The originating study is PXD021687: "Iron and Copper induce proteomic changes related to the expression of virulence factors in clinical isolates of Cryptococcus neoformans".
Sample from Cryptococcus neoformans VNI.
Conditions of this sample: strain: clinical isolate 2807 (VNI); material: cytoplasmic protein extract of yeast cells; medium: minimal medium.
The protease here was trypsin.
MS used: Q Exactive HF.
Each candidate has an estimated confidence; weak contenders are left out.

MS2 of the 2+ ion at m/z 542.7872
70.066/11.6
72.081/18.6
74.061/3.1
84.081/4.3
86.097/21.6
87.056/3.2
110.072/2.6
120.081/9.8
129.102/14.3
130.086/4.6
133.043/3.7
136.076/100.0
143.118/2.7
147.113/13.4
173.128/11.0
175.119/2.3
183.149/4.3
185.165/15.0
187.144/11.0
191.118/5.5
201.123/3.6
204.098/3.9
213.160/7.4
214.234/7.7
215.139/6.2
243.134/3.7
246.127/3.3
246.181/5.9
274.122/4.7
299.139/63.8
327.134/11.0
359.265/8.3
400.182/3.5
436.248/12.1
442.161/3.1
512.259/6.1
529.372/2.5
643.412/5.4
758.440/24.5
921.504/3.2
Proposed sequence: YYDNAVLVK
Confidence: 99%
Monoisotopic mass: 1083.5601 Da | Error: -0.2 ppm | Cleavages seen: 7 of 8 | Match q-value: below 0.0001 | Species: Cryptococcus neoformans | Observed mass: 1083.560 Da | Residues the ladder does not order: A5-V6
Fragment assignments:
ion	m/z
Imm-V	72.081
Imm-K-NH3	84.081
Imm-L/I	86.097
Imm-N	87.056
y1-H2O	129.102
y1-NH3	130.086
Imm-Y	136.076
y1	147.113
internal-VL-CO	185.165
internal-VL	213.160
y2	246.181
a2	299.139
b2	327.134
y3	359.265
internal-DNAV	400.182
b3	442.161
y5	529.372
y6	643.412
y7	758.440
y8	921.504